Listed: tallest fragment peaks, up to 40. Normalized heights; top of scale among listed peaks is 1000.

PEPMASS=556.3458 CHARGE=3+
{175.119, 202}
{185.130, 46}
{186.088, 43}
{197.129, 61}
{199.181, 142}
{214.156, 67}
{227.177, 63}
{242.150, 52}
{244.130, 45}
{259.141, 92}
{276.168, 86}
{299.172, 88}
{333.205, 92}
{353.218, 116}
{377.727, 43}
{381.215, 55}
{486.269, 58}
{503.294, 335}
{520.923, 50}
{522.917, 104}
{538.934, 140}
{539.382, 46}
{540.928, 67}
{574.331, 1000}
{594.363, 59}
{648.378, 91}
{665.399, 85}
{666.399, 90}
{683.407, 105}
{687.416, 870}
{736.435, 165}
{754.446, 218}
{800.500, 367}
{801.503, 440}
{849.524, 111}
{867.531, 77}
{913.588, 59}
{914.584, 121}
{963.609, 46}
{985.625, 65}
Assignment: QLGVLTAALLIANLTR
Match confidence: 0.99
Other possibilities: n/a
Modified residues: none | Molecular formula: C75H135N21O21 | Calculated mass: 1666.0141 Da | Precursor mass error: +0.9 ppm | Matched intensity: 74% | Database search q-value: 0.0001 | From protein: Rhodanese domain-containing protein (CHLRE_05g247450v5, A0A2K3DS48) | Residues: 518-533 | Organism: Chlamydomonas reinhardtii | Measured neutral mass: 1666.016 Da | Order taken from the database: Q1-L2, V4-A7, N13-L14
Labelled peaks:
y1	175.12
internal-AL	185.13
internal-AN	186.09
internal-LL-CO	199.18
a2	214.16
internal-LL	227.18
b2	242.15
internal-TAA	244.13
y2-NH3	259.14
y2	276.17
b3	299.17
b4-NH3	381.22
y4-NH3	486.27
y4	503.29
y5	574.33
b6-H2O	594.36
b7-H2O	665.40
b7	683.41
y6	687.42
b8-H2O	736.44
b8	754.45
y7	800.50
b9-H2O	849.52
b9	867.53
y8	913.59

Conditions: Species of origin: Chlamydomonas reinhardtii. The protein sample was treated with trypsin for digestion. The peptides were measured on Orbitrap Exploris 480.